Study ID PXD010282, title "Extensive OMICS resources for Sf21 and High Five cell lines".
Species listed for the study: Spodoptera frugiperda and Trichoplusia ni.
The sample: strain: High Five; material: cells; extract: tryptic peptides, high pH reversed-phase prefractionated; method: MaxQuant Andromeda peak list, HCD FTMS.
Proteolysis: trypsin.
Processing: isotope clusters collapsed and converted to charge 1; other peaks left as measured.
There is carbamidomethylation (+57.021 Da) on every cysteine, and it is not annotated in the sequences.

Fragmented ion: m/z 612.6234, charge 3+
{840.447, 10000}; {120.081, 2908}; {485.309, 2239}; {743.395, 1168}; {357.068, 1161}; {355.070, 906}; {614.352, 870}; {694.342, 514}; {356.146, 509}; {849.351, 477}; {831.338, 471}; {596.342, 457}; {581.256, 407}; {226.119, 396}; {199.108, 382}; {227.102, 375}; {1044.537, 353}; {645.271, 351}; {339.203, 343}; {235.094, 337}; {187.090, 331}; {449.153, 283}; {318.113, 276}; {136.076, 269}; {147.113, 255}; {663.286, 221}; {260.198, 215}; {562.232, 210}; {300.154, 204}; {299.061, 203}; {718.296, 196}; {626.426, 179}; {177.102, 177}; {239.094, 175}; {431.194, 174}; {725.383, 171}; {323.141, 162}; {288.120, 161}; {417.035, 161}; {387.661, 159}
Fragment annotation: y1 +K = 147.113; y2 +I = 260.198; y4 +PQ = 485.309; y5 +E = 614.352; y6 +E = 743.395; y7 +P = 840.447; y9 +GF = 1044.537; b4 = 449.153; b5 +L = 562.232; b6 +T = 663.286; b8 +EG = 849.351; y5-H2O = 596.342; y6-H2O = 725.383; b6-H2O = 645.271; b8-H2O = 831.338; a2 = 235.094; int PE-CO = 199.108; int PQ = 226.119; int PE = 227.102; int TEG = 288.120; int GEL = 300.154; int MGE = 318.113; int PQI = 339.203; int PEE = 356.146; int MGEL = 431.194; int PEEPQ = 581.256; int PEEPQI = 694.342; immonium F = 120.081
Interpretation: MMGELTEGFPEEPQIK
Assignment confidence: 99%
Modifications: none; Elemental formula: C80H126N18O27S2; Calculated monoisotopic mass: 1834.8481 Da; Precursor error: +0.1 ppm; Backbone bonds with an ion: 11 of 15; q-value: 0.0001; Protein match: Phosphotriesterase-related protein (LOC113498045, A0A7E5VZM3); Residues: 148-163; Taxon: Trichoplusia ni; Neutral mass: 1834.848 Da